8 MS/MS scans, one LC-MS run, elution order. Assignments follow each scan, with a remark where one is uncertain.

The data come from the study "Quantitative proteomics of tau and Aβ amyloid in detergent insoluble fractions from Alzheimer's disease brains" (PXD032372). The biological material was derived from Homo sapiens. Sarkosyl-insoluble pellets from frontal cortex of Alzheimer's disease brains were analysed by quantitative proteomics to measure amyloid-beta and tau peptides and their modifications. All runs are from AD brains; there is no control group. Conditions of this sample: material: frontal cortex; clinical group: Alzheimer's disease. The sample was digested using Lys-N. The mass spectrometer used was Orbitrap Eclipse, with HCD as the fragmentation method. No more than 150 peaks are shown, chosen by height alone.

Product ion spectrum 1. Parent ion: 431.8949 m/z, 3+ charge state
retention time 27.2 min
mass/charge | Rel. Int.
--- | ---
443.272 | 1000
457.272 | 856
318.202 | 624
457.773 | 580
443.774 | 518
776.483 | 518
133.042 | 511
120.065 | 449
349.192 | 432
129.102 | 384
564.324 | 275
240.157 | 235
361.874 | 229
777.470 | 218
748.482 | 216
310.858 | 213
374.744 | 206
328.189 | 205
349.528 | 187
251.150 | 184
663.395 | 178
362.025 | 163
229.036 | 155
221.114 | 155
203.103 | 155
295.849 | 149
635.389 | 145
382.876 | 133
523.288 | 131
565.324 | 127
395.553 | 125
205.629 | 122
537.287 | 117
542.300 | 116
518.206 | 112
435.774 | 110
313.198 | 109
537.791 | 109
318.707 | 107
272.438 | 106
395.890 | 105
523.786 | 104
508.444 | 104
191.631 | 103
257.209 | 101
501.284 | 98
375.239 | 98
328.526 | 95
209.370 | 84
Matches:
- [Formyl]-KRPPGVLHC[Carbamidomethyl]TT 0.70
- other 0.30
Precursor neutral mass: 1292.663 Da
Peak assignments: y1 120.065, y2 221.114, y4 518.206, b2 313.198, b3++ 205.629, b5 564.324, b6 663.395, b7 776.483, b8++ 457.272, b9++ 537.287, y2-H2O 203.103, a1 129.102, a7 748.482, imm. C(cam) 133.042, b8++ M+1 457.773, b9++ M+1 537.791, b5 M+1 565.324

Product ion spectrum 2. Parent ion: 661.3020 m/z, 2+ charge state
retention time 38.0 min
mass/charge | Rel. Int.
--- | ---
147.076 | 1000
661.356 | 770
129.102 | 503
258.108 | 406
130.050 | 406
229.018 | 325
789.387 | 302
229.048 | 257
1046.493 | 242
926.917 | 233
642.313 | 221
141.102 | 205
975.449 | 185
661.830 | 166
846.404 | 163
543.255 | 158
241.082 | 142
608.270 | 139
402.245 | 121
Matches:
- KQND[Carbamidomethyl]VFGEAEQ 0.65
- other 0.35
Precursor neutral mass: 1320.589 Da
Peak assignments: y1 147.076, b4 543.255, b5 642.313, b6 789.387, b7 846.404, b8 975.449, b9 1046.493, y1-NH3 130.050, y2-H2O 258.108

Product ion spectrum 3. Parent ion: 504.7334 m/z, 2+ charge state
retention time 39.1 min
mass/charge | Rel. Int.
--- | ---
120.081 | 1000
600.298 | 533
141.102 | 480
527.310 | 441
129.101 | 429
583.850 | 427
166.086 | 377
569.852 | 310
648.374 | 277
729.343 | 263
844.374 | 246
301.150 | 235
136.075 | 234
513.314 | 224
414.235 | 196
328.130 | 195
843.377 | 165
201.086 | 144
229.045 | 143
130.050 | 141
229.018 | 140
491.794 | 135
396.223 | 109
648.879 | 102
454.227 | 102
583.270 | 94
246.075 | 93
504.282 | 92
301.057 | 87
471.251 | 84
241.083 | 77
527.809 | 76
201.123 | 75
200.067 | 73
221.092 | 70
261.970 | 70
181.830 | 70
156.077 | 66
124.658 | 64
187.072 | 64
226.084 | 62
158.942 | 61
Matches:
- KD[Carbamidomethyl]LGEENF 0.45
- [Carbamidomethyl]-KDLGEENF 0.25
- other 0.30
Precursor neutral mass: 1007.452 Da
Peak assignments (first sequence): y1 166.086, b2 301.150, b3 414.235, b4 471.251, b5 600.298, b6 729.343, b7 843.377, b3-H2O 396.223, b4-NH3 454.227, b5-NH3 583.270, imm. F 120.081

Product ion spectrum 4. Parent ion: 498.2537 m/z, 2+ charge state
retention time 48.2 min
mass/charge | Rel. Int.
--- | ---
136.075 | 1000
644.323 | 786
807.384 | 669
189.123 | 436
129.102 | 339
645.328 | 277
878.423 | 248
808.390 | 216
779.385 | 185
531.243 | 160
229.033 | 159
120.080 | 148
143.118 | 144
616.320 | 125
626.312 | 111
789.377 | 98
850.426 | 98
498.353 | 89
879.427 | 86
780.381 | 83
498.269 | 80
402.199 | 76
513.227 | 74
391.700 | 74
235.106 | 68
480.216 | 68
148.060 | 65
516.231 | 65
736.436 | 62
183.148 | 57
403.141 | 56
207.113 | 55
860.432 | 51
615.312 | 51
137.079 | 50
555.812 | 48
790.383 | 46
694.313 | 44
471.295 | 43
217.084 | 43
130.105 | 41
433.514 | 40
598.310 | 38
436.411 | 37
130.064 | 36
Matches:
- KGTDELYAV 0.95
Modified residues: none | Calculated monoisotopic mass: 994.4971 Da | Precursor neutral mass: 994.493 Da | Order not shown by the fragments: K1-D4
Peak assignments: y2 189.123, b4 402.199, b5 531.243, b6 644.323, b7 807.384, b8 878.423, b5-H2O 513.227, b6-H2O 626.312, b7-H2O 789.377, a8 850.426, int. YA-CO 207.113, int. YA 235.106, imm. Y 136.075, imm. Y M+1 137.079, b6 M+1 645.328, b7-H2O M+1 790.383, b7 M+1 808.390, b8 M+1 879.427

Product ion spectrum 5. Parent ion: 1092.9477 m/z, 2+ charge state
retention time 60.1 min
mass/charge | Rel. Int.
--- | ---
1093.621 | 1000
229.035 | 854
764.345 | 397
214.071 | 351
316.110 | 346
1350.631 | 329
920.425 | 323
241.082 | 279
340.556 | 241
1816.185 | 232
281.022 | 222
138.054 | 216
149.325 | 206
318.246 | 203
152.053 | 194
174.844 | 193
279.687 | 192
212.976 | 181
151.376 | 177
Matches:
- KDYEEVGVDSVEGEGEEEGE 0.60
- other 0.40
Precursor neutral mass: 2183.881 Da
Peak assignments: b6 764.345, b8 920.425, b12 1350.631, y3-H2O 316.110

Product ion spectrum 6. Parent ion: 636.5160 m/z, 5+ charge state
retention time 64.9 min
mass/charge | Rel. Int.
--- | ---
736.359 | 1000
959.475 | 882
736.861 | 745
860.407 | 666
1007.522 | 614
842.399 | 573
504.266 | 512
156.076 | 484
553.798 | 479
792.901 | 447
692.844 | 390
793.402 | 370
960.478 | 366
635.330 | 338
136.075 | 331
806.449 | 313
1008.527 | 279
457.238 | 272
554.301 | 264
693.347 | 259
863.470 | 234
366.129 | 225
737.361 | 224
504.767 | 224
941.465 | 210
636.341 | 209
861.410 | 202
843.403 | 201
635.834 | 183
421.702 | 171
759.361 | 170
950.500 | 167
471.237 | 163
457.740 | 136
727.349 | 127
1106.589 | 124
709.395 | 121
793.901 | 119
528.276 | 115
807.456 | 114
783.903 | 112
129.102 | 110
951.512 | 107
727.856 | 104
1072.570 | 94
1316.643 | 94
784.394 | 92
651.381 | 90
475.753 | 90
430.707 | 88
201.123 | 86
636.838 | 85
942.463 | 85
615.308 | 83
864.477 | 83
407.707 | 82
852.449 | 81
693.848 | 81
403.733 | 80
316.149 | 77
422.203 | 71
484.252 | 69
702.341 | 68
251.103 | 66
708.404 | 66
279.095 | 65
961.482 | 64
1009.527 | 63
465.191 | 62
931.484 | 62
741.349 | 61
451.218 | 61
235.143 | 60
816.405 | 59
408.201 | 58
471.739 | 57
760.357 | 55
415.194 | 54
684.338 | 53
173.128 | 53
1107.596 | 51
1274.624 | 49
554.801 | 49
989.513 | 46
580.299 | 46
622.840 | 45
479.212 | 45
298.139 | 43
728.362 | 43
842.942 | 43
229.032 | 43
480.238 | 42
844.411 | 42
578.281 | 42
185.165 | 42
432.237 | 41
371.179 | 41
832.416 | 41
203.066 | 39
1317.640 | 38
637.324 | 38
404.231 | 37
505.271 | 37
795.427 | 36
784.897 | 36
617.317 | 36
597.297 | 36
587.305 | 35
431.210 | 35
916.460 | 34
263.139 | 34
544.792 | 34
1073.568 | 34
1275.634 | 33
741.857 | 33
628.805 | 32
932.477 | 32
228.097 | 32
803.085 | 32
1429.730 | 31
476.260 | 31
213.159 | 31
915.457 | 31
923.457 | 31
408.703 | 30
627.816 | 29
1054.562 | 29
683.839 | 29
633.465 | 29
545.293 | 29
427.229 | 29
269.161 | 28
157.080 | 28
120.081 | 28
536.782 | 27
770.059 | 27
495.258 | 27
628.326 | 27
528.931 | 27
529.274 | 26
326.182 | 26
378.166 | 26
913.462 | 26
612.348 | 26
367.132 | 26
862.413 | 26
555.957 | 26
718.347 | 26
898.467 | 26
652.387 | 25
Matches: unidentified
Precursor neutral mass: 3177.544 Da

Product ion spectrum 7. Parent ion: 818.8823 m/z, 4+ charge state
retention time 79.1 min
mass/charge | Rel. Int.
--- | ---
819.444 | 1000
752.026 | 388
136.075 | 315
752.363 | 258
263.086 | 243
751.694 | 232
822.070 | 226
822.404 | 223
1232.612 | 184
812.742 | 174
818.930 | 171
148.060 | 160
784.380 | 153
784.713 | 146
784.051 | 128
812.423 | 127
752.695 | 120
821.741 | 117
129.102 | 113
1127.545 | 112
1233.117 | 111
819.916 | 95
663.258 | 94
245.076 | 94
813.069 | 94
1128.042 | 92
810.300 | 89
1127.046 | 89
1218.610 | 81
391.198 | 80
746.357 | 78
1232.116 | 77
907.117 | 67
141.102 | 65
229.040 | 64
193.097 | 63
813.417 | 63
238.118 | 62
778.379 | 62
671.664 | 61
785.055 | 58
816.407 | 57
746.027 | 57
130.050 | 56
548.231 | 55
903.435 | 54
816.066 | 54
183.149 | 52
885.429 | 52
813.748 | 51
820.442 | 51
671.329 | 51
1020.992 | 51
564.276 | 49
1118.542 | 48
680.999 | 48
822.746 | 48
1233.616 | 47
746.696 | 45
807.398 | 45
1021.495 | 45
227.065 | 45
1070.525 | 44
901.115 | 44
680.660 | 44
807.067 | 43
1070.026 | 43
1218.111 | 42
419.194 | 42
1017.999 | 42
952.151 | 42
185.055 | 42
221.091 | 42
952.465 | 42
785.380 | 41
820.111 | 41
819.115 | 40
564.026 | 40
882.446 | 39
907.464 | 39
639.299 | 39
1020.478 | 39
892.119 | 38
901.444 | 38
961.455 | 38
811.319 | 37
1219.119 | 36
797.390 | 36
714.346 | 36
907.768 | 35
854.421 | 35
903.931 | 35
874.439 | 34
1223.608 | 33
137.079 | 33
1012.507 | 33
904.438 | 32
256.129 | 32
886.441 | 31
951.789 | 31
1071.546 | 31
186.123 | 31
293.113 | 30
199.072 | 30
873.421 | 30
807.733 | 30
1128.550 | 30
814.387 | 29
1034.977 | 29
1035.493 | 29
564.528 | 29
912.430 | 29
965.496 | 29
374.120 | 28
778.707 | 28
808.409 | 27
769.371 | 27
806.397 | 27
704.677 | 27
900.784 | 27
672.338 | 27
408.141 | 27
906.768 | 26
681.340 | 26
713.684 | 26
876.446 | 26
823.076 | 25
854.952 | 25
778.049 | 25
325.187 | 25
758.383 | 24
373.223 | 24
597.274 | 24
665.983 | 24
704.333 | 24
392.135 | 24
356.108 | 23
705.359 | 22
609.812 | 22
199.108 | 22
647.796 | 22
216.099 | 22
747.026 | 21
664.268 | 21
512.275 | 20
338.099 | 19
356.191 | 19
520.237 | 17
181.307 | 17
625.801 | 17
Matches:
- KPFPWGD[Carbamidomethyl]GNHTLFHNPHVNPLPTGYEDE 0.40
- KPFPWGDGNH[Carbamidomethyl]TLFHNPHVNPLPTGYEDE 0.25
- other 0.35
Precursor neutral mass: 3271.500 Da
Peak assignments (first sequence): y1 148.060, y2 263.086, y3 392.135, y7 810.300, b3 373.223, b7 885.429, b10++ 597.274, b11++ 647.796, b12++ 704.333, b15++ 903.435, b17++ 1020.478, b17+++ 680.660, b18++ 1070.026, b18+++ 713.684, b19++ 1127.046, b19+++ 751.694, b20+++ 784.051, b21++ 1232.116, b21+++ 821.741, b24+++ 906.768, y1-H2O 130.050, y2-H2O 245.076, y3-H2O 374.120, b3-NH3 356.191, b9-NH3++ 520.237, b11-NH3++ 639.299, b13-NH3++ 769.371, b19-NH3++ 1118.542, b21-NH3++ 1223.608, parent-H2O++++ 814.387, int. PTG-H2O 238.118, int. PTG 256.129, int. NPL 325.187, int. YED 408.141, int. PTGY 419.194, int. PTGYE 548.231, int. PTGYED 663.258, imm. Y 136.075, imm. Y M+1 137.079, b17+++ M+1 680.999, b19+++ M+1 752.026, b19+++ M+2 752.363, b19+++ M+3 752.695, b20+++ M+1 784.380, b20+++ M+2 784.713, b21+++ M+1 822.070, b21+++ M+2 822.404, b21+++ M+3 822.746, b15++ M+1 903.931, b15++ M+2 904.438, b18++ M+1 1070.525, b19++ M+1 1127.545, b19++ M+2 1128.042, b19++ M+3 1128.550, b21++ M+1 1232.612, b21++ M+2 1233.117, b21++ M+3 1233.616

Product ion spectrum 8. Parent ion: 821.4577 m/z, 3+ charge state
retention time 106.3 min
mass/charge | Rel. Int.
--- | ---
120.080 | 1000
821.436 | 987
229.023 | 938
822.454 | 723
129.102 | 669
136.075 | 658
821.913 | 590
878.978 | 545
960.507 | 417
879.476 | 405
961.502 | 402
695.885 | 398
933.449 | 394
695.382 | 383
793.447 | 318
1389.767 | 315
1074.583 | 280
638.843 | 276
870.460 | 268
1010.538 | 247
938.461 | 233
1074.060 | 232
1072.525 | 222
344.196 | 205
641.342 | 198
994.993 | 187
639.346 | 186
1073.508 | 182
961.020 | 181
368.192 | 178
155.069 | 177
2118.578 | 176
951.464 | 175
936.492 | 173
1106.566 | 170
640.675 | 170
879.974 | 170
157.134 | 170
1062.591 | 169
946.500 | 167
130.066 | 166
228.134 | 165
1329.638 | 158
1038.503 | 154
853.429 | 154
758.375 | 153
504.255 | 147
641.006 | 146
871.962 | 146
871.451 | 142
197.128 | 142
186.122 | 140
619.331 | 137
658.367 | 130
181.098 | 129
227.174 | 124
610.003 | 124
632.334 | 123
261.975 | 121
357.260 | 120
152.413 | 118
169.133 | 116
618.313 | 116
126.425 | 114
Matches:
- RFGLPSPDHVLGLPVGNYVQLLA 0.99
Modified residues: none | Calculated monoisotopic mass: 2461.3482 Da | Precursor neutral mass: 2461.351 Da | Order not shown by the fragments: R1-P5, P7-D8, L11-G12, P14-V15, G16-N17, V19-Q20, L21-A23
Peak assignments: y18++ 946.500, b6 658.367, b8 870.460, b9++ 504.255, b10 1106.566, b12++ 638.843, b13 1389.767, b13++ 695.382, b15++ 793.447, b17++ 878.978, b18++ 960.507, b20++ 1074.060, b6-NH3 641.342, b8-NH3 853.429, int. PV-CO 169.133, int. PV 197.128, int. LL 227.174, int. VQ 228.134, int. PVGN 368.192, imm. F 120.080, imm. Y 136.075, b12++ M+1 639.346, b13++ M+1 695.885, b17++ M+1 879.476, b17++ M+2 879.974